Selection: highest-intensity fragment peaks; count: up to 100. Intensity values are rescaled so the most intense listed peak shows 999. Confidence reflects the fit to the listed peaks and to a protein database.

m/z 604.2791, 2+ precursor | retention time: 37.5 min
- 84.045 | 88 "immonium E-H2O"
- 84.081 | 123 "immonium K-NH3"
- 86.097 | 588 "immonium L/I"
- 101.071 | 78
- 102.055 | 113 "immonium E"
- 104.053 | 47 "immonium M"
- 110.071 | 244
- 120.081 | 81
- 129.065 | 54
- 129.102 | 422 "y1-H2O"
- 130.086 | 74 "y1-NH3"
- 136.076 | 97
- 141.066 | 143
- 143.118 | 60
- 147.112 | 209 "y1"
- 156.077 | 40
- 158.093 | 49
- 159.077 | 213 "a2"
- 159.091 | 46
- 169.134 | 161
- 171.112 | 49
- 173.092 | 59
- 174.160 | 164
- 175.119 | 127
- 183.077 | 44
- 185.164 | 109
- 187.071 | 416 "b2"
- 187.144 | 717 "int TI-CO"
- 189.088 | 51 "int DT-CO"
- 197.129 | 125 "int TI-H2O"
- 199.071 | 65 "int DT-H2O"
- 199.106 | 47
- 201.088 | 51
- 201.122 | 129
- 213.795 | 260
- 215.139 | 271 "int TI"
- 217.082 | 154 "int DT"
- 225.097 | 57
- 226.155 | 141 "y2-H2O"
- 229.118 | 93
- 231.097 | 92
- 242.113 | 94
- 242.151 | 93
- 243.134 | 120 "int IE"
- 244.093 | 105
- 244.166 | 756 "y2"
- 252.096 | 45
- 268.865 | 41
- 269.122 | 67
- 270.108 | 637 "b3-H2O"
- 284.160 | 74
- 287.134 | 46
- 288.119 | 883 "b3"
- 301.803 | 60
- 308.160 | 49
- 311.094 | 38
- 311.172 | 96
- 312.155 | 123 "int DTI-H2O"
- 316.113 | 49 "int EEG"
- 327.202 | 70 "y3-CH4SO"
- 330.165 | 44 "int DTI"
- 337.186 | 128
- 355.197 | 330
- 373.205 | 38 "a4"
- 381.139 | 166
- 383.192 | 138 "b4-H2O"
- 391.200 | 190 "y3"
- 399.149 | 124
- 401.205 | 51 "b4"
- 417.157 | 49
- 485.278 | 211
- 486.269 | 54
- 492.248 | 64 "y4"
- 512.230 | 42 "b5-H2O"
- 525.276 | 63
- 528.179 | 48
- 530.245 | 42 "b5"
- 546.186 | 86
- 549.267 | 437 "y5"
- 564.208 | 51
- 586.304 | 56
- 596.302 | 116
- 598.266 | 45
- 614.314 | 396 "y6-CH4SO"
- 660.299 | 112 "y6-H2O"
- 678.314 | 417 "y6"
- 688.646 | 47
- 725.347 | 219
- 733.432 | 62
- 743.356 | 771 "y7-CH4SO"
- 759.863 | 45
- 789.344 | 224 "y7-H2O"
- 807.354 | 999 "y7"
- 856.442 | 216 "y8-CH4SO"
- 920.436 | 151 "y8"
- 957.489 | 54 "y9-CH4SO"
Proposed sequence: ADTIEEGTM(ox)PK (almost certain, 99%)
Formula: C49H82N12O21S
Theoretical neutral mass: 1206.5438 Da
Precursor mass error: -0.1 ppm
Backbone bonds with an ion: 9 of 10
Precursor neutral mass: 1206.544 Da
Termini: one end was not made by the enzyme
Order not fixed by the main ion series: A1-D2

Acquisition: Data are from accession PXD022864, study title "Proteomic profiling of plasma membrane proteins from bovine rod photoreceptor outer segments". Species in the dataset: Bos taurus and Mus musculus. The sample: material: retina serial section; section number: 3. Enzyme: trypsin. The mass spectrometer used was Q Exactive HF, with HCD as the fragmentation method.